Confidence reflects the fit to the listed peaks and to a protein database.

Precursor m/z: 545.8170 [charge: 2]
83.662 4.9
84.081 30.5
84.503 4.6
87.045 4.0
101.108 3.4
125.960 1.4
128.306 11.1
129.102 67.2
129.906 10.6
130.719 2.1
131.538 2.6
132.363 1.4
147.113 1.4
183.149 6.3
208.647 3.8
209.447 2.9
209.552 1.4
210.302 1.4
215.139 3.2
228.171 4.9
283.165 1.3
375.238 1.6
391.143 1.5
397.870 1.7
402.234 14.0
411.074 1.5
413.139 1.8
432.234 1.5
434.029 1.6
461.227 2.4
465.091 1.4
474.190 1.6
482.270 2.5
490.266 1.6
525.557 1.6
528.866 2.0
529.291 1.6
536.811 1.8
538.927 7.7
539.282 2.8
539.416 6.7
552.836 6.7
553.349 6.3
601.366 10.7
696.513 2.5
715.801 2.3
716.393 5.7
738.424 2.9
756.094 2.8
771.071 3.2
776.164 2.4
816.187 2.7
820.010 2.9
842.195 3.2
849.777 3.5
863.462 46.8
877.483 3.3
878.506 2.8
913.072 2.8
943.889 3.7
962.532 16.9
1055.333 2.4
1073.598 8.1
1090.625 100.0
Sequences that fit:
* KVFDAKPSAK: confident, 99%
Intensity explained: 65%
From protein: Heterogeneous nuclear ribonucleoprotein L-like (HNRNPLL, Q8WVV9)
Position in protein: 486-495
Precursor neutral mass: 1089.619 Da
Order not shown by the fragments: A5-K6, P7-A9
Assigned peaks:
m/z 84.081: immonium K-NH3
m/z 101.108: a1
m/z 129.102: y1-H2O
m/z 147.113: y1
m/z 228.171: b2
m/z 375.238: b3
m/z 402.234: y4
m/z 432.234: y8++
m/z 490.266: b4
m/z 536.811: prec-H2O++
m/z 601.366: y6
m/z 716.393: y7
m/z 863.462: y8
m/z 962.532: y9
m/z 1090.625: prec

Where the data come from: Taxon: Homo sapiens. Sample conditions: material: lung tumor tissue; clinical group: non-small cell lung carcinoma; extract: MHC class I immunoprecipitation (W6/32), eluted peptides. No protease digestion was performed before the peptides were measured. Spectra were acquired on orbitrap.